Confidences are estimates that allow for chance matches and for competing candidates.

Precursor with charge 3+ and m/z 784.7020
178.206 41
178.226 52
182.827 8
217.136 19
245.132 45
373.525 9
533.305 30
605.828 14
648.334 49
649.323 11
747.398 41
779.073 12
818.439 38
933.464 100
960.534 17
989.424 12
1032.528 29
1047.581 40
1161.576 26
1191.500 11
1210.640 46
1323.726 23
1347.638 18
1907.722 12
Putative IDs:
- QEESK(gg)AAFGEEVDAVDTGISR (90%)
Mods: a diglycine remnant of ubiquitin on K5 | Molecular formula: C97H154N28O40 | Monoisotopic mass: 2351.0877 Da | Error: -1.5 ppm | Share of listed intensity explained: 49% | Cleavages seen: 9 of 20 | Protein: DNA fragmentation factor subunit alpha (DFFA, O00273) | Taxon: Homo sapiens | Measured neutral mass: 2351.084 Da | Order taken from the database: Q1-F8, G9-E10, T17-G18, I19-R21
Peak annotations: y5 (533.305), y6 (648.334), y7 (747.398), y8 (818.439), y9 (933.464), b18(2+) (989.424), y10 (1032.528), y11 (1161.576), y13 (1347.638)

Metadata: Sample origin: Homo sapiens. The sample was digested using trypsin. Tandem mass spectra were obtained on Orbitrap Fusion Lumos by means of HCD fragmentation.